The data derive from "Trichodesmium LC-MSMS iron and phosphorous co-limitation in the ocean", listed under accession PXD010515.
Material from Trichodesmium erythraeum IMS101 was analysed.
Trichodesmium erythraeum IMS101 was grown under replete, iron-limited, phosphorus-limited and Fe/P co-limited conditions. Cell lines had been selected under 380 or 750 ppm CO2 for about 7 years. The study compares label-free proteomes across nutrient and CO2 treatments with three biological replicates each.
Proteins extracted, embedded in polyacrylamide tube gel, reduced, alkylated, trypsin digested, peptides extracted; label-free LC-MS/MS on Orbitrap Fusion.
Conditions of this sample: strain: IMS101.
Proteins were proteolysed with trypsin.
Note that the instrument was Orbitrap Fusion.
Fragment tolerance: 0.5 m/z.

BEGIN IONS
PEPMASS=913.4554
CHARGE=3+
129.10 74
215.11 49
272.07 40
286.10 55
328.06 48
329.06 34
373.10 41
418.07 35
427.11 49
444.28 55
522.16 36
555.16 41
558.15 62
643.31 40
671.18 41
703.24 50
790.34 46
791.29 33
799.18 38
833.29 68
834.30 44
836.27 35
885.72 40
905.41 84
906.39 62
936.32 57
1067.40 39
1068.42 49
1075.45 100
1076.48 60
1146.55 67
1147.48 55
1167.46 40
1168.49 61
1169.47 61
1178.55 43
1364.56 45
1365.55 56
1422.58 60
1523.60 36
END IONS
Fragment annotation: 444.28 = y4, 643.31 = y6 +AQ, 790.34 = y7 +F, 905.41 = y8 +D, 1075.45 = y10 +GI, 1146.55 = y11 +A, 1068.42 = y19++, 833.29 = b7, 129.10 = y1-H2O, 373.10 = b3 or y3, 834.30 = b7 isotope, 906.39 = y8 isotope, 1076.48 = y10 isotope, 1147.48 = y11 isotope
Matches: {"FKPDDVMIQTC(+57.02)QEAGIDFAQALIK": 0.90}
Elemental formula: C121H192N30O38S2 | Calculated mass: 2737.3455 Da | Error: -0.4 ppm | Explained intensity: 42% | Backbone bonds with an ion: 8 of 23 | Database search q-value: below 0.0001 | Protein match: Flavin reductase-like, FMN-binding (Tery_0770, Q117X8) | Residues: 381-404 | Observed mass: 2737.344 Da